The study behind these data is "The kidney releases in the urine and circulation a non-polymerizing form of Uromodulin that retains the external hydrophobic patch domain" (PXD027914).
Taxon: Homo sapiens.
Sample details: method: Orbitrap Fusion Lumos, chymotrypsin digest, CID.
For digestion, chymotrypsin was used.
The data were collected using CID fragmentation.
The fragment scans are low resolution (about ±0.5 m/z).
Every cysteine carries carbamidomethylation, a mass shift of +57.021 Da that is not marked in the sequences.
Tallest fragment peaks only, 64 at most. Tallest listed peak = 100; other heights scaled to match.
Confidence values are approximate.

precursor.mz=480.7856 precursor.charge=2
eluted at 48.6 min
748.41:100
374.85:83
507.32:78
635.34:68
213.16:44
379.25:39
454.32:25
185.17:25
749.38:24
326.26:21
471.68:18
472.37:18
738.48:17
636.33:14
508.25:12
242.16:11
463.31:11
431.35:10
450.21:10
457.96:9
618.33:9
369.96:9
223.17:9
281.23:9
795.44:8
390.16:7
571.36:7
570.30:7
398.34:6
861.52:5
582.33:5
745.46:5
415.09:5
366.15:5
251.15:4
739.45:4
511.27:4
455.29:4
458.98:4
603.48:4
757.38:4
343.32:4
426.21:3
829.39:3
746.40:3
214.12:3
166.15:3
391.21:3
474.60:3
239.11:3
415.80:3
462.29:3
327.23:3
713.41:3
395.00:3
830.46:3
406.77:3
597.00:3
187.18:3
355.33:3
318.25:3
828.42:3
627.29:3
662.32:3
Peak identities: [(166.15, "y(1) +F"), (223.17, "y(2) +G"), (379.25, "y(3) +R"), (450.21, "y(4) +A"), (507.32, "y(5) +G"), (635.34, "y(6) +Q"), (748.41, "y(7) +L"), (374.85, "y(7)^2"), (861.52, "y(8) +L"), (431.35, "y(8)^2"), (213.16, "b(2) +VL"), (326.26, "b(3) +L"), (454.32, "b(4) +Q"), (511.27, "b(5) +G"), (582.33, "b(6) +A"), (738.48, "b(7) +R"), (369.96, "b(7)^2"), (795.44, "b(8) +G"), (618.33, "y(6)-NH3"), (185.17, "a(2)"), (471.68, "p-H2O^2"), (455.29, "b(4)+i"), (508.25, "y(5)+i"), (636.33, "y(6)+i"), (739.45, "b(7)+i"), (749.38, "y(7)+i")]
Proposed sequence: VLLQGARGF
Match probability: 0.99
Precursor error: +1.5 ppm | Matched intensity: 79% | Backbone bonds with an ion: 8 of 8 | Organism: Homo sapiens | Order taken from the database: none